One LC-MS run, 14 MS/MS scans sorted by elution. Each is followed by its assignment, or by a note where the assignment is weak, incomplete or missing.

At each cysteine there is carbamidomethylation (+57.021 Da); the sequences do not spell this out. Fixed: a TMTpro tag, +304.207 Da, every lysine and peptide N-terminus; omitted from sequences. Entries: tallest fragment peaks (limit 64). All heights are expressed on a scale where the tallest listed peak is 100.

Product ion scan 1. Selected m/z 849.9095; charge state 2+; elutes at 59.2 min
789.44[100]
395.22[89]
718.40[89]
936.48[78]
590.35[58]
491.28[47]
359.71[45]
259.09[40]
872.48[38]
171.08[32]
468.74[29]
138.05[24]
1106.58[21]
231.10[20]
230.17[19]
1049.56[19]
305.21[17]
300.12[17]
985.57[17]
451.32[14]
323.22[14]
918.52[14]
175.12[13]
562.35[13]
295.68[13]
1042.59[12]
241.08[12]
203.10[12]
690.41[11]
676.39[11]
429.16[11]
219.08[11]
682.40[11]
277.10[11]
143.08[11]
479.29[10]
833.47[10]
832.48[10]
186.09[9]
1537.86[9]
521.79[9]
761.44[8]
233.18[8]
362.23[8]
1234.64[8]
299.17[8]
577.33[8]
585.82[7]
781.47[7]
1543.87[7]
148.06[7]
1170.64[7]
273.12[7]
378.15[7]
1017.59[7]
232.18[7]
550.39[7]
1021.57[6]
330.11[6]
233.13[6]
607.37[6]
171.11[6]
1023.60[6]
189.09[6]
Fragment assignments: 789.44 [b(5)] | 718.40 [b(4)] | 936.48 [b(6)] | 590.35 [b(3)] | 491.28 [b(2)] | 259.09 [y(2)-H2O] | 872.48 [b(6)-CH4SO] | 171.08 [int(ST-H2O)] | 1106.58 [b(8)] | 231.10 [int(TE)] | 1049.56 [b(7)] | 305.21 [cleaved tag] | 985.57 [b(7)-CH4SO] | 562.35 [a(3)] | 1042.59 [b(8)-CH4SO] | 203.10 [int(TE-CO)] | 690.41 [a(4)] | 219.08 [int(AM[+15.9949])] | 277.10 [y(2)] | 186.09 [int(GQ)] | 761.44 [a(5)] | 362.23 [b(1)] | 1234.64 [b(9)] | 299.17 [int(VQA)] | 148.06 [y(1)] | 1170.64 [b(9)-CH4SO] | 273.12 [int(GQS)] | 378.15 [y(3)] | 1021.57 [a(7)] | 171.11 [int(LG)] | 189.09 [int(ST)]
Sequence: GEVQAM[+15.9949]LGQSTEE
Reliability: near certain, 99%
Modifications: oxidation on M6
Intensity explained: 61%
Cleavages seen: 12 of 12
Measured neutral mass: 1697.804 Da
Specificity: one end was not made by the enzyme

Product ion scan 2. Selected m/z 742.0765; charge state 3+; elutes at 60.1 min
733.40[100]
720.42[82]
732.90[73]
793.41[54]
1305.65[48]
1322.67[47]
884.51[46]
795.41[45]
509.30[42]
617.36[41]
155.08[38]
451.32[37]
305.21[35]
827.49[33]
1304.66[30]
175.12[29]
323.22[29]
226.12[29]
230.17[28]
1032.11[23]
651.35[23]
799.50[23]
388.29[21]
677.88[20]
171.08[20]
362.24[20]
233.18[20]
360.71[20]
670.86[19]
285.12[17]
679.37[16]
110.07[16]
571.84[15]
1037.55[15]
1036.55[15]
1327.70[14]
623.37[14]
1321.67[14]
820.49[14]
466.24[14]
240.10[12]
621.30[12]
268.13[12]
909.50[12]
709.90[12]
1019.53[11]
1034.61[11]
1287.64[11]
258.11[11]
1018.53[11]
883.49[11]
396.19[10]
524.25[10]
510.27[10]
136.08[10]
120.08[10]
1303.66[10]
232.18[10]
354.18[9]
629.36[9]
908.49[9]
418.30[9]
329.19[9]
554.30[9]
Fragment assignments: 720.42 [y(4)] | 884.51 [b(7)] | 617.36 [b(4)] | 451.32 [y(1)] | 305.21 [cleaved tag] | 827.49 [b(6)] | 226.12 [int(GPA)] | 799.50 [a(6)] | 362.24 [b(1)] | 360.71 [y(4)++] | 670.86 [y(11)++] | 623.37 [y(3)] | 268.13 [int(GPP[+15.9949])] | 396.19 [int(P[+15.9949]GPAG)] | 524.25 [int(P[+15.9949]GPAGQ)] | 354.18 [int(PAGQ)]
Sequence: GPTGPIGPP[+15.9949]GPAGQPGDK
Reliability: long shot, 30%
Not ruled out: something unlisted (likely, 70%)
Measured neutral mass: 2223.208 Da

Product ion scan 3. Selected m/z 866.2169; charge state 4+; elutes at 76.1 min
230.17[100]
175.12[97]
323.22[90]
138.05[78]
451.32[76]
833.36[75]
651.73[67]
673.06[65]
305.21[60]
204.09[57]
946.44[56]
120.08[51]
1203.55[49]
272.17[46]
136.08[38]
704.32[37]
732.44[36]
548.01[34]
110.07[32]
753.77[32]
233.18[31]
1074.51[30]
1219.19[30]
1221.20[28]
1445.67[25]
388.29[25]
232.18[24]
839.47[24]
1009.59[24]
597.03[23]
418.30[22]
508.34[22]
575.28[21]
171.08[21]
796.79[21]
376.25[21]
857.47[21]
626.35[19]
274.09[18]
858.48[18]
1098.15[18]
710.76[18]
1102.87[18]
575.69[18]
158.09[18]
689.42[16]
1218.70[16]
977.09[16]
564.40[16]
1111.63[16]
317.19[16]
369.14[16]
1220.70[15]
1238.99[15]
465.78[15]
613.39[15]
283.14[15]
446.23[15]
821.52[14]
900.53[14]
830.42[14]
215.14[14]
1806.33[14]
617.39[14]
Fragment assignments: nothing assigned
Sequence: no peptide assigned
Measured neutral mass: 3460.838 Da

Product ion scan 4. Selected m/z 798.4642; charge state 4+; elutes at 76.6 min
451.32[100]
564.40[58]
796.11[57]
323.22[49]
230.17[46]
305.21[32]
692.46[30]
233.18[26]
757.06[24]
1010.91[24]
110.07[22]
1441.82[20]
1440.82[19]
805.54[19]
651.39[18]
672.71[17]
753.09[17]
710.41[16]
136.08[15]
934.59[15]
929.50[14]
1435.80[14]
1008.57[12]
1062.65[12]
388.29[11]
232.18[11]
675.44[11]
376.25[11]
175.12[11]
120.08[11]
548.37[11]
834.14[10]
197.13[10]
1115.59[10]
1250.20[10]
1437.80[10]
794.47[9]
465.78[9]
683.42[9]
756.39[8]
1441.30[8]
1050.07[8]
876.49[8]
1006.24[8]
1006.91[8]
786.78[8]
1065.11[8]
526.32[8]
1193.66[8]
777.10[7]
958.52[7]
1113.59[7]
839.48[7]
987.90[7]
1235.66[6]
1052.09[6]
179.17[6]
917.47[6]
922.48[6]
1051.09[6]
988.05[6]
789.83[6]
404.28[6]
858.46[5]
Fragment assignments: 451.32 [y(1)] | 564.40 [y(2)] | 796.11 [b(12)+++] | 305.21 [cleaved tag] | 692.46 [y(3)] | 805.54 [y(4)] | 672.71 [b(9)+++] | 753.09 [b(11)+++] | 710.41 [b(10)+++] | 934.59 [y(5)] | 1008.57 [b(9)++] | 1062.65 [y(6)] | 675.44 [y(3)-NH3] | 376.25 [b(1)] | 1250.20 [b(13)++] | 876.49 [b(14)+++] | 1065.11 [b(10)++] | 526.32 [b(4)++] | 1193.66 [b(12)++]
Sequence: AQKDE[+14.0157]EKMEIQEIQLK
Reliability: long shot, 30%
Not ruled out: AQKDEE[+14.0157]KMEIQEIQLK (long shot, 30%); AQKDEEKME[+14.0157]IQEIQLK (long shot, 25%); something unlisted (long shot, 15%)
The doubt is over which residue is modified.
Measured neutral mass: 3189.828 Da

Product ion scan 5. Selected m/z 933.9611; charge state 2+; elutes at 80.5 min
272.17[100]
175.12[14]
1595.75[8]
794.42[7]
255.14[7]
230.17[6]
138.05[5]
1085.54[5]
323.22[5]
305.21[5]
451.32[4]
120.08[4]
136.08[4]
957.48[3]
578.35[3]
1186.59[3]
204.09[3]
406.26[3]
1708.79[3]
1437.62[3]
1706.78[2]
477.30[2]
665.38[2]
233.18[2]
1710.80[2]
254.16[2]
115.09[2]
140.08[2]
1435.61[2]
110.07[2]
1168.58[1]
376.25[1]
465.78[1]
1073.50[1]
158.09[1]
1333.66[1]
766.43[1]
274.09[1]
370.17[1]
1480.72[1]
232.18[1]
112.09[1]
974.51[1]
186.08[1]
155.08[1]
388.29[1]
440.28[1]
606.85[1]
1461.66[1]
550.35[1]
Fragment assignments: 272.17 [y(2)] | 175.12 [y(1)] | 1595.75 [b(11)] | 794.42 [b(5)] | 255.14 [y(2)-NH3] | 1085.54 [b(7)] | 305.21 [cleaved tag] | 120.08 [imm F] | 136.08 [imm Y] | 957.48 [b(6)] | 578.35 [b(3)] | 1186.59 [b(8)] | 406.26 [b(1)] | 477.30 [b(2)] | 665.38 [b(4)] | 254.16 [y(2)-H2O] | 1168.58 [b(8)-H2O] | 1073.50 [y(8)] | 158.09 [y(1)-NH3] | 1333.66 [b(9)] | 766.43 [a(5)] | 370.17 [y(3)-NH3] | 1480.72 [b(10)] | 112.09 [imm R-NH3] | 1461.66 [y(12)] | 550.35 [a(3)]
Sequence: TATSEYQTFFN[+0.9840]PR
Reliability: near certain, 99%
Modifications: deamidation on N11
Intensity explained: 78%
Cleavages seen: 12 of 12
Measured neutral mass: 1865.908 Da

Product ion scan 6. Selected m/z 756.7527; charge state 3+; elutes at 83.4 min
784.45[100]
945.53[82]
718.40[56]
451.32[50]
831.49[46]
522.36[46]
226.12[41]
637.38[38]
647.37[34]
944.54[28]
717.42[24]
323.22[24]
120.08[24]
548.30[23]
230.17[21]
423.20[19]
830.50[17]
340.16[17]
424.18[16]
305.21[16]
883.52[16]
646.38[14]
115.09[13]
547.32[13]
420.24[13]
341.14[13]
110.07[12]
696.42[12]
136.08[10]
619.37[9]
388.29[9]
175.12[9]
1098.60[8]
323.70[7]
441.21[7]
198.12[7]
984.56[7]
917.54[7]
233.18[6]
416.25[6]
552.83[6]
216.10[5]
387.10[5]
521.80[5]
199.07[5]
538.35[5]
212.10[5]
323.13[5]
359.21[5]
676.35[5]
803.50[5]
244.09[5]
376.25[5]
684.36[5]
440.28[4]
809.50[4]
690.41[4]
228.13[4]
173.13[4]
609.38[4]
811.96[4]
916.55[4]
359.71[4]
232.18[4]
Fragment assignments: 784.45 [y(4)] | 945.53 [b(6)] | 718.40 [b(4)] | 451.32 [y(1)] | 831.49 [b(5)] | 522.36 [y(2)] | 226.12 [int(PQ)] | 637.38 [y(3)] | 647.37 [b(3)] | 120.08 [imm F] | 548.30 [b(2)] | 340.16 [int(NPQ)] | 305.21 [cleaved tag] | 883.52 [y(5)] | 420.24 [b(1)] | 619.37 [a(3)] | 1098.60 [y(7)] | 441.21 [int(PQNT)] | 198.12 [int(PQ-CO)] | 984.56 [y(6)] | 917.54 [a(6)] | 216.10 [int(NT)] | 212.10 [int(NP)] | 803.50 [a(5)] | 690.41 [a(4)] | 228.13 [int(QV)]
Sequence: N[+0.9840]QVALNPQNTVFDAK
Reliability: near certain, 98%
Modifications: deamidation on N1
Intensity explained: 65%
Cleavages seen: 13 of 14
Measured neutral mass: 2267.236 Da

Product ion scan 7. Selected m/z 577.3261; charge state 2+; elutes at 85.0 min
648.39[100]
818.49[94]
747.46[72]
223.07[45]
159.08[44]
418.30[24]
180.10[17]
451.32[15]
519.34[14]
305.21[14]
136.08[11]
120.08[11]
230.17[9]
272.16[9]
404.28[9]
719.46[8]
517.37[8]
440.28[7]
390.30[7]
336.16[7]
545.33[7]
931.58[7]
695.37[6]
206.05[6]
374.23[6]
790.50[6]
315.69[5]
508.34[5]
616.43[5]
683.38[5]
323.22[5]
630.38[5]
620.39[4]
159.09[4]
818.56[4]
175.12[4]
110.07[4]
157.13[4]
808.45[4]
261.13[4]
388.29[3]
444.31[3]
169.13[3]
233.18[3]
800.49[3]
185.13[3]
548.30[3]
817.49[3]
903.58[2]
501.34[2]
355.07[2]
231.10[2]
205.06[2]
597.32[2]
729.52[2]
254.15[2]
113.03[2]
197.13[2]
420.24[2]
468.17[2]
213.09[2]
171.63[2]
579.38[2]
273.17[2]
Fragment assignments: 648.39 [b(3)] | 818.49 [b(5)] | 747.46 [b(4)] | 223.07 [y(2)] | 159.08 [y(2)-CH4SO] | 418.30 [b(1)] | 519.34 [b(2)] | 305.21 [cleaved tag] | 272.16 [y(3)-CH4SO] | 719.46 [a(4)] | 390.30 [a(1)] | 336.16 [y(3)] | 545.33 [p-CH4SO++] | 931.58 [b(6)] | 790.50 [a(5)] | 630.38 [b(3)-H2O] | 620.39 [a(3)] | 157.13 [int(AL-CO)] | 261.13 [int(LM[+15.9949])] | 800.49 [b(5)-H2O] | 185.13 [int(AL)] | 903.58 [a(6)] | 501.34 [b(2)-H2O] | 231.10 [int(TE)] | 205.06 [y(2)-H2O] | 213.09 [int(TE-H2O)]
Sequence: ITEVALM[+15.9949]G
Reliability: near certain, 99%
Modifications: oxidation on M7
Intensity explained: 72%
Cleavages seen: 6 of 7
Measured neutral mass: 1152.638 Da
Specificity: one end was not made by the enzyme

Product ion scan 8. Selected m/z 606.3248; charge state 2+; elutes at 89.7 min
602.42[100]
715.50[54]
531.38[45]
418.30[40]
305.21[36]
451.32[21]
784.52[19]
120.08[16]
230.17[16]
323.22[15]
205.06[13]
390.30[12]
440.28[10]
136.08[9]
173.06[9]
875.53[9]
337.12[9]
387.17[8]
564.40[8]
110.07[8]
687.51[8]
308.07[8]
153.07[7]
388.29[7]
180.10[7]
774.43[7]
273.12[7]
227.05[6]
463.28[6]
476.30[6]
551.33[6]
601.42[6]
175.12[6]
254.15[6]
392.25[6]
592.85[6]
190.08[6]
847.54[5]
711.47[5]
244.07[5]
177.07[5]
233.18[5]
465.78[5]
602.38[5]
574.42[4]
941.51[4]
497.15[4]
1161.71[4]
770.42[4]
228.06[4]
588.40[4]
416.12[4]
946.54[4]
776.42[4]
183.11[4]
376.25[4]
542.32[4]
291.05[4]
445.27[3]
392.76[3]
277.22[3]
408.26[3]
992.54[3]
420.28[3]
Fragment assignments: 602.42 [b(3)] | 715.50 [b(4)] | 531.38 [b(2)] | 418.30 [b(1)] | 305.21 [cleaved tag] | 205.06 [int(M[+15.9949]G)] | 390.30 [a(1)] | 173.06 [y(2)-NH3] | 875.53 [b(5)] | 337.12 [y(3)] | 687.51 [a(4)] | 308.07 [int(CM[+15.9949])] | 273.12 [y(3)-CH4SO] | 190.08 [y(2)] | 847.54 [a(5)] | 177.07 [int(M[+15.9949]G-CO)] | 574.42 [a(3)] | 497.15 [y(4)]
Sequence: ILALCM[+15.9949]GN
Reliability: near certain, 99%
Modifications: oxidation on M6
Intensity explained: 55%
Cleavages seen: 6 of 7
Measured neutral mass: 1210.635 Da
Specificity: one end was not made by the enzyme

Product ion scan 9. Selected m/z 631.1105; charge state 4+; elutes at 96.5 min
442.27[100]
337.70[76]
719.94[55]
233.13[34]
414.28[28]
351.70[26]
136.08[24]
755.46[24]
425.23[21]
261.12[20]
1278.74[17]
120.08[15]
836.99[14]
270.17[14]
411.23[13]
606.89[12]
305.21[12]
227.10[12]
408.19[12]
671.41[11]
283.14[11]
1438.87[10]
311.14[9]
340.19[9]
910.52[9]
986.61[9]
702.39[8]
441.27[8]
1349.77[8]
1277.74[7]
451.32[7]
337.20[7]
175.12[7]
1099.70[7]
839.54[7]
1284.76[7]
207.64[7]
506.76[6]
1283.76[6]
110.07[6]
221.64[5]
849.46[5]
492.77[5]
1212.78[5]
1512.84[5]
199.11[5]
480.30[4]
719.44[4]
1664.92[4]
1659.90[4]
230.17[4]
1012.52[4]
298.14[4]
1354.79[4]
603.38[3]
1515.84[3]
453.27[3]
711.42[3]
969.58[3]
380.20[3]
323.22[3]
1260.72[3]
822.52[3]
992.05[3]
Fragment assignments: 442.27 [b(1)] | 719.94 [y(9)++] | 233.13 [int(PY-CO)] | 414.28 [a(1)] | 351.70 [b(3)++] | 136.08 [imm Y] | 755.46 [y(10)++] | 425.23 [b(4)++] | 261.12 [int(PY)] | 120.08 [imm F] | 836.99 [y(11)++] | 270.17 [b(2)++] | 606.89 [y(7)++] | 305.21 [cleaved tag] | 227.10 [int(PE)] | 408.19 [int(PYF)] | 671.41 [y(8)++] | 283.14 [int(YF-CO)] | 1438.87 [y(9)] | 311.14 [int(YF)] | 340.19 [int(PEL)] | 910.52 [y(12)++] | 986.61 [y(5)] | 702.39 [b(3)] | 1099.70 [y(6)] | 839.54 [y(4)] | 506.76 [b(5)++] | 110.07 [imm H] | 221.64 [b(1)++] | 849.46 [b(4)] | 1212.78 [y(7)] | 199.11 [int(PE-CO)] | 480.30 [y(9)+++] | 1012.52 [b(5)] | 298.14 [int(APE)] | 453.27 [int(PELL)] | 711.42 [y(9)-NH3++] | 969.58 [y(5)-NH3] | 822.52 [y(4)-NH3] | 992.05 [y(13)++]
Sequence: HPYFYAPELLFFAKR[+14.0157]
Reliability: toss-up, 45%
Not ruled out: something unlisted (toss-up, 55%)
Measured neutral mass: 2520.413 Da

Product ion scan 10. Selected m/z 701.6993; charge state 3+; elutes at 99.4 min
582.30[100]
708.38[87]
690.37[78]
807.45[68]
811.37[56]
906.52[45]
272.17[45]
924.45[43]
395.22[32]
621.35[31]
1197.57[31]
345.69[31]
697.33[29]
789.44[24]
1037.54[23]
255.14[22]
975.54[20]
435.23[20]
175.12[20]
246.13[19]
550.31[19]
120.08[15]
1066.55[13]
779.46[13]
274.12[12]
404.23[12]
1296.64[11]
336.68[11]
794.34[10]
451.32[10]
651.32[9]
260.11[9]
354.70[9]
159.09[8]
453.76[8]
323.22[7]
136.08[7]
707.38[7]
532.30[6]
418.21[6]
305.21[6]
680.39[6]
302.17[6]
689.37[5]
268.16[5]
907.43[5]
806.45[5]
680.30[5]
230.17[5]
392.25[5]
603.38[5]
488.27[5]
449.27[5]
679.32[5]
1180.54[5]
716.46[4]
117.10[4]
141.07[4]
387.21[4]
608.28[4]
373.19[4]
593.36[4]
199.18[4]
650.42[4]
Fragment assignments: 582.30 [y(4)] | 708.38 [b(5)] | 690.37 [b(5)-H2O] | 807.45 [b(6)] | 811.37 [y(6)] | 906.52 [b(7)] | 272.17 [y(2)] | 924.45 [y(7)] | 621.35 [b(4)] | 1197.57 [y(9)] | 697.33 [y(5)] | 789.44 [b(6)-H2O] | 1037.54 [y(8)] | 255.14 [y(2)-NH3] | 435.23 [y(3)] | 175.12 [y(1)] | 246.13 [int(CL-CO)] | 550.31 [b(3)] | 120.08 [imm F] | 1066.55 [b(8)] | 779.46 [a(6)] | 274.12 [int(CL)] | 1296.64 [y(10)] | 794.34 [y(6)-NH3] | 260.11 [int(VC)] | 136.08 [imm Y] | 532.30 [b(3)-H2O] | 418.21 [y(3)-NH3] | 305.21 [cleaved tag] | 680.39 [a(5)] | 907.43 [y(7)-NH3] | 680.30 [y(5)-NH3] | 392.25 [b(1)] | 449.27 [b(2)] | 1180.54 [y(9)-NH3] | 387.21 [int(CLL)] | 373.19 [int(VCL)] | 593.36 [a(4)]
Sequence: SGTASVVCLLNN[+0.9840]FYPR
Reliability: near certain, 99%
Modifications: deamidation on N12
Intensity explained: 80%
Cleavages seen: 15 of 15
Measured neutral mass: 2102.076 Da

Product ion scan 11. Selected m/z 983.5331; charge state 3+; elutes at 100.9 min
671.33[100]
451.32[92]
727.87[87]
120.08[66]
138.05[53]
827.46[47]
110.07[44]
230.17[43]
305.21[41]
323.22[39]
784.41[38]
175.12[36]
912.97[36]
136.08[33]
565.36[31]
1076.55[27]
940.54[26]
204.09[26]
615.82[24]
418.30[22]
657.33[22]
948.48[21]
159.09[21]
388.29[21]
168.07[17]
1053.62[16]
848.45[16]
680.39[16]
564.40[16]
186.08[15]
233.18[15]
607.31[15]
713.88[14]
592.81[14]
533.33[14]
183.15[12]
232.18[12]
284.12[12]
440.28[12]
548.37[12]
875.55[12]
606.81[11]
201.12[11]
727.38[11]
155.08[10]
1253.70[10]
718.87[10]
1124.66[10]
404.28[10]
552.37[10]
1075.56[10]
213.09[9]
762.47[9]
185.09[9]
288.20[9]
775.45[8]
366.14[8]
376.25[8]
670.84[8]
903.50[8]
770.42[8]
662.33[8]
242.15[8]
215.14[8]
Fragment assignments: 671.33 [b(9)++] | 451.32 [y(1)] | 727.87 [b(10)++] | 120.08 [imm F] | 827.46 [y(4)] | 110.07 [imm H] | 305.21 [cleaved tag] | 784.41 [b(11)++] | 912.97 [b(13)++] | 565.36 [y(2)] | 1076.55 [b(7)] | 940.54 [y(5)] | 418.30 [b(1)] | 948.48 [b(14)++] | 1053.62 [y(6)] | 848.45 [b(12)++] | 680.39 [y(3)] | 607.31 [b(8)++] | 533.33 [b(2)] | 1253.70 [y(8)] | 718.87 [b(10)-H2O++] | 1124.66 [y(7)] | 775.45 [b(4)] | 662.33 [b(9)-H2O++] | 242.15 [int(QL)]
Sequence: IDQ[+0.9840]LEGDHQLIQEALIFDNK
Reliability: likely, 75%
Not ruled out: IDQLEGDHQ[+0.9840]LIQEALIFDNK (long shot, 15%)
The doubt is over which residue is modified.
Measured neutral mass: 2947.577 Da

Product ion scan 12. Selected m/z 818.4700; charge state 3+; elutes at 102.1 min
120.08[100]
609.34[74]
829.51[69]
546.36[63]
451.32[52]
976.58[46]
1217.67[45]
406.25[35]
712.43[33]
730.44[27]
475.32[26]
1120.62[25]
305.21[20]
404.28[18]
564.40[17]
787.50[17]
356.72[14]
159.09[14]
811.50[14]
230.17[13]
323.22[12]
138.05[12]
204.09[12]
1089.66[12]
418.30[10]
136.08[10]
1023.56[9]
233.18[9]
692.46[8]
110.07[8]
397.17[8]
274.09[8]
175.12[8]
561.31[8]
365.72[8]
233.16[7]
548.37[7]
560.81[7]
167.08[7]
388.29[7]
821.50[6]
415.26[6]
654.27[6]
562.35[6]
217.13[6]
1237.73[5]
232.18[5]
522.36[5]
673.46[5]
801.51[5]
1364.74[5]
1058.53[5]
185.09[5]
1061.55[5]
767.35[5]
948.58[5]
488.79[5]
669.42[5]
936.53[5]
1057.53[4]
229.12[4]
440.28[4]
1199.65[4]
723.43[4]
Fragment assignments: 120.08 [imm F] | 609.34 [y(8)++] | 829.51 [b(6)] | 546.36 [b(3)] | 451.32 [y(1)] | 976.58 [b(7)] | 1217.67 [y(8)] | 712.43 [b(5)-H2O] | 730.44 [b(5)] | 475.32 [b(2)] | 1120.62 [y(7)] | 305.21 [cleaved tag] | 404.28 [b(1)] | 564.40 [y(2)] | 811.50 [b(6)-H2O] | 1089.66 [b(8)] | 1023.56 [y(6)] | 692.46 [y(3)] | 397.17 [int(PPSD)] | 561.31 [y(7)++ M+1] | 560.81 [y(7)++] | 167.08 [int(PS-H2O)] | 821.50 [y(4)] | 654.27 [int(PPSDEQ)] | 801.51 [a(6)] | 1364.74 [y(9)] | 185.09 [int(PS)] | 948.58 [a(7)] | 936.53 [y(5)] | 1199.65 [y(8)-H2O]
Sequence: VAAPSVFIFPPSDEQLK
Reliability: near certain, 99%
Modifications: only the fixed ones
Intensity explained: 72%
Cleavages seen: 15 of 16
Measured neutral mass: 2452.388 Da
Specificity: one end was not made by the enzyme

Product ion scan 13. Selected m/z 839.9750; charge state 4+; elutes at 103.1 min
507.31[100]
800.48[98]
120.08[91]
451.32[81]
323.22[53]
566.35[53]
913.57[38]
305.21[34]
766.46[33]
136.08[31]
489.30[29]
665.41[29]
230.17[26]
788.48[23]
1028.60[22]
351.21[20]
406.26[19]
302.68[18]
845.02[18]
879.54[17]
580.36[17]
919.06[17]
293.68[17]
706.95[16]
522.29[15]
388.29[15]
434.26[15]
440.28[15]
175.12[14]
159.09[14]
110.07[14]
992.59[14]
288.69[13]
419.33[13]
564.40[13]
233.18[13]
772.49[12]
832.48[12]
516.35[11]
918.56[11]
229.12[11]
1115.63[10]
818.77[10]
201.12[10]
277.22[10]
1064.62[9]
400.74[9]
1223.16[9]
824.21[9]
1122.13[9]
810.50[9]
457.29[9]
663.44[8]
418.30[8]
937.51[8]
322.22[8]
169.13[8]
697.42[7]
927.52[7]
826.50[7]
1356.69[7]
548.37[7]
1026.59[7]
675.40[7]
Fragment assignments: nothing assigned
Sequence: unidentified
Measured neutral mass: 3355.871 Da

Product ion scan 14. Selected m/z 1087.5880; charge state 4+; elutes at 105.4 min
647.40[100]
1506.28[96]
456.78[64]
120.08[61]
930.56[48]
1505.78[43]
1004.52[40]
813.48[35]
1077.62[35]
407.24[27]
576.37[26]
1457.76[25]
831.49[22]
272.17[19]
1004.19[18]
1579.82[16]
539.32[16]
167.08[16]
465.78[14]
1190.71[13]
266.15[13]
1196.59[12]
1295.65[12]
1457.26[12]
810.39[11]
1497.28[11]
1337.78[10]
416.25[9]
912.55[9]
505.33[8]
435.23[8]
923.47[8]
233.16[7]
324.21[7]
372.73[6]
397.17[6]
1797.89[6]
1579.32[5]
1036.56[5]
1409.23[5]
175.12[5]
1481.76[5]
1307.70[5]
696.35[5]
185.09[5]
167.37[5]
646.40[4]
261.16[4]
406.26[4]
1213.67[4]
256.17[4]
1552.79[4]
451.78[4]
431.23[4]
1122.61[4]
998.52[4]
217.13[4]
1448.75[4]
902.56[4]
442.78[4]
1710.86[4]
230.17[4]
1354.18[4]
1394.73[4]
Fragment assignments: 647.40 [b(4)] | 1506.28 [y(24)++ M+1] | 120.08 [imm F] | 930.56 [b(7)] | 1505.78 [y(24)++] | 1004.52 [y(24)+++ M+1] | 813.48 [b(6)-H2O] | 1077.62 [b(8)] | 576.37 [b(3)] | 1457.76 [y(23)++ M+1] | 831.49 [b(6)] | 272.17 [y(2)] | 1004.19 [y(24)+++] | 1579.82 [y(25)++ M+1] | 167.08 [int(PS-H2O)] | 1190.71 [b(9)] | 1196.59 [y(9)] | 1295.65 [y(10)] | 1457.26 [y(23)++] | 810.39 [y(6)] | 1497.28 [y(24)-NH3++] | 1337.78 [b(10)] | 912.55 [b(7)-H2O] | 505.33 [b(2)] | 435.23 [y(3)] | 923.47 [y(7)] | 233.16 [int(FI-CO)] | 397.17 [int(PPSD)] | 1797.89 [y(16)] | 1579.32 [y(25)++] | 1036.56 [y(8)] | 175.12 [y(1)] | 1481.76 [y(12)] | 1307.70 [y(20)++] | 696.35 [y(5)] | 185.09 [int(PS)] | 261.16 [int(FI)] | 406.26 [b(1)] | 1552.79 [y(13)] | 431.23 [int(PSVF)] | 1448.75 [y(23)-NH3++] | 902.56 [a(7)] | 1710.86 [y(15)] | 1394.73 [y(11)]
Sequence: TVAAPSVFIFPPSDE[+14.0157]QLKSGTASVVCLLNNFYPR
Reliability: likely, 75%
Not ruled out: TVAAPSVFIFPPSD[+14.0157]EQLKSGTASVVCLLNNFYPR (long shot, 10%); something unlisted (long shot, 15%)
The doubt is over which residue is modified.
Measured neutral mass: 4346.323 Da

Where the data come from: The sample originates from Homo sapiens. Protease: trypsin. Fragmentation by HCD; spectra measured on Orbitrap Exploris 480.